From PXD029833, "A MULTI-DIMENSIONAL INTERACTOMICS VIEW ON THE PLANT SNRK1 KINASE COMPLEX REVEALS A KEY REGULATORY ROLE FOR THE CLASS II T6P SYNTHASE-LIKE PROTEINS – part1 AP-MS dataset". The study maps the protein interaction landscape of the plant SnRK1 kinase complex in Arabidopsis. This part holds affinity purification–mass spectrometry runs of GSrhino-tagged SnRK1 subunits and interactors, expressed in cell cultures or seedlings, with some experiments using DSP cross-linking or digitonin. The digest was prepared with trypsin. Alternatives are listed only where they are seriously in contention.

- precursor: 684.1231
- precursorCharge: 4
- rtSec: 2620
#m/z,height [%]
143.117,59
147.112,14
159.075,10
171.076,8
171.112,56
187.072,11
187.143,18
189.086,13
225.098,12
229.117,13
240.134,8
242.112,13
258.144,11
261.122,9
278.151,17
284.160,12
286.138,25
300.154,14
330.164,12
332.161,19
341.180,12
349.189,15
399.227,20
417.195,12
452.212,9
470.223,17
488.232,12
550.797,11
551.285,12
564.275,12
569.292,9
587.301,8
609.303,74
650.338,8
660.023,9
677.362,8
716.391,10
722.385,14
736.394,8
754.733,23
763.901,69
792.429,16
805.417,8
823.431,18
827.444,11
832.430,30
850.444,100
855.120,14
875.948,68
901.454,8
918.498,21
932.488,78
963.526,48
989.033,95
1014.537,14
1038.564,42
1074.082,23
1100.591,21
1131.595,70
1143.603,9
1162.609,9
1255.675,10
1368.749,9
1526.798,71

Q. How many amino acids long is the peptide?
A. It has 26 residues.

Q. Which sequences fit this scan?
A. VASTIDAVLLSHPDTLHIGALPYAMK
Certainty: 99%

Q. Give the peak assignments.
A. 143.117 is a2; 147.112 is y1; 159.075 is int AS; 171.076 is int ST-H2O; 171.112 is b2; 187.072 is int DA; 189.086 is int ST; 225.098 is int SH; 229.117 is int ID; 240.134 is b3-H2O; 258.144 is b3; 261.122 is y2-NH3; 278.151 is y2; 286.138 is int DAV; 300.154 is int IDA; 330.164 is int TID; 332.161 is y3-NH3; 341.180 is b4-H2O; 349.189 is y3; 417.195 is int STID; 550.797 is y10 2+; 564.275 is int PDTLH; 569.292 is b6-H2O; 587.301 is b6; 609.303 is y5; 677.362 is int PDTLHI; 716.391 is y20 3+; 722.385 is y6; 754.733 is y21 3+; 763.901 is y14 2+; 792.429 is y22 3+; 823.431 is y15-H2O 2+; 832.430 is y15 2+; 850.444 is y8; 855.120 is y24 3+; 875.948 is y16 2+; 932.488 is y17 2+; 963.526 is y9; 989.033 is y18 2+; 1038.564 is y19 2+; 1074.082 is y20 2+; 1100.591 is y10; 1131.595 is y21 2+; 1526.798 is y14

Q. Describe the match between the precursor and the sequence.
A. That is an error of +2.3 ppm, since the calculated m/z is 684.1216.

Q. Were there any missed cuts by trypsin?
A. No site was missed.

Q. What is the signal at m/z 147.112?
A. The peak at m/z 147.112 is y1: the last residue (K), charge 1+.

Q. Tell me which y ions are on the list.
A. y1, y2, y3, y5, y6, y8, y9, y10, y14, y15, y16, y17, y18, y19, y20, y21, y22 and y24.